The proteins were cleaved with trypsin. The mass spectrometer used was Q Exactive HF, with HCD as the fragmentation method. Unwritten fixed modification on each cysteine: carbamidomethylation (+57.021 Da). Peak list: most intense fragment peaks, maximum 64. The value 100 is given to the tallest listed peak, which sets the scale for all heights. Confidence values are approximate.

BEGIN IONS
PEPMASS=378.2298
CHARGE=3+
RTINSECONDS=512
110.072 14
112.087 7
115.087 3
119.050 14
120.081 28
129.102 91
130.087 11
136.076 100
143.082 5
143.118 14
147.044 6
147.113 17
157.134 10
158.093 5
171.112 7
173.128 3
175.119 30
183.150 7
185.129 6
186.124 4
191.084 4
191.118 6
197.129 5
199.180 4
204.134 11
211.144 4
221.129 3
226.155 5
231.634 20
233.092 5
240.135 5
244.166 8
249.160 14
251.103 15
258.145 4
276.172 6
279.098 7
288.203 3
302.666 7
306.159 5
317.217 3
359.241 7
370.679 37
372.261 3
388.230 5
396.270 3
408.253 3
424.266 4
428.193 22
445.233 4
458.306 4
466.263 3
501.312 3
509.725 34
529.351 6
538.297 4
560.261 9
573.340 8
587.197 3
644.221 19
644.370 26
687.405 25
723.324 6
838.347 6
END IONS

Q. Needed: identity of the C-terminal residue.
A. K (lysine).

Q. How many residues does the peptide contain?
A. 11 amino acid residues.

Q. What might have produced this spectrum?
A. VAFKPTATIGK
Estimated confidence: near certain

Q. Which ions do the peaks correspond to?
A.
- 120.081: imm(F)
- 129.102: y1-H2O
- 130.087: y1-NH3
- 143.118: a2
- 147.113: y1
- 171.112: b2
- 186.124: y2-H2O
- 204.134: y2
- 317.217: y3
- 408.253: y8^2+
- 644.370: b6
- 687.405: y7